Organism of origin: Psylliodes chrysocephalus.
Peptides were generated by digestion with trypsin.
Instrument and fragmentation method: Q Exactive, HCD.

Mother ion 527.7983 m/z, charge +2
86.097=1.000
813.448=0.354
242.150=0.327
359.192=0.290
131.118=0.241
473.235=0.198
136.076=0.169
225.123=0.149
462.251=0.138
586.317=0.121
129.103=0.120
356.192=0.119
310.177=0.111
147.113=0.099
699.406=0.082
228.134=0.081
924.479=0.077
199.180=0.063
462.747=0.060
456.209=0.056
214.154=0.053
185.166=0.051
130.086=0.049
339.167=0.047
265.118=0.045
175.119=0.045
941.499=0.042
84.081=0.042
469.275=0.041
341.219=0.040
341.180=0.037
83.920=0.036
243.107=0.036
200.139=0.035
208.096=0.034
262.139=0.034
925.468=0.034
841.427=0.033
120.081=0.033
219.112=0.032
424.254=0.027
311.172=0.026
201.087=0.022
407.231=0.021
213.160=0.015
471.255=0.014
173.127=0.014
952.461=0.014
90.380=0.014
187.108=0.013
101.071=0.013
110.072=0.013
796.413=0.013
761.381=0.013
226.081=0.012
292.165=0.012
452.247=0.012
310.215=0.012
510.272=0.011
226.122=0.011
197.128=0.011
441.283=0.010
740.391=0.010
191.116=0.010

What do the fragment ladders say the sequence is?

Taking the precursor at m/z 527.7983 with its charge of 2+, we get a neutral mass of 1053.582 Da.

y-ion ladder, read starting at the C-terminus, from H2O plus a proton (19.018):
y1 147.113: +128.095 = K
y2 262.139: +115.026 = D
y3 359.192: +97.053 = P
y4 473.235: +114.043 = N
y5 586.317: +113.082 = L/I
y6 699.406: +113.089 = L/I
y7 813.448: +114.042 = N
y8 941.499: +128.051 = Q
Whole peptide (MH+) minus the last y ion: 113.09 = L/I

We read the b series from the N-terminus, starting from a proton (1.007):
b2 242.150: +241.143 = a gap (could be L/I + Q, in either order)
b3 356.192: +114.042 = N
b4 469.275: +113.083 = L/I

The peptide in the match is IQNLINPDK, at 1053.582 Da by calculation. The masses do not tell L from I, so that choice is not read from the ladders.

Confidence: 99%
Marked peaks: 84.081 -> imm. K-NH3; 86.097 -> imm. L/I; 101.071 -> imm. Q; 129.103 -> y1-H2O; 130.086 -> y1-NH3; 147.113 -> y1; 200.139 -> internal NL-CO; 214.154 -> a2; 225.123 -> b2-NH3; 228.134 -> internal NL; 242.150 -> b2; 243.107 -> internal QN; 262.139 -> y2; 339.167 -> b3-NH3; 341.180 -> y3-H2O; 341.219 -> internal NLI; 356.192 -> b3; 359.192 -> y3; 407.231 -> y7²⁺; 441.283 -> a4; 452.247 -> b4-NH3; 456.209 -> y4-NH3; 462.251 -> y8-H2O²⁺; 462.747 -> y8-NH3²⁺; 469.275 -> b4; 471.255 -> y8²⁺; 473.235 -> y4; 586.317 -> y5; 699.406 -> y6; 796.413 -> y7-NH3; 813.448 -> y7; 924.479 -> y8-NH3; 941.499 -> y8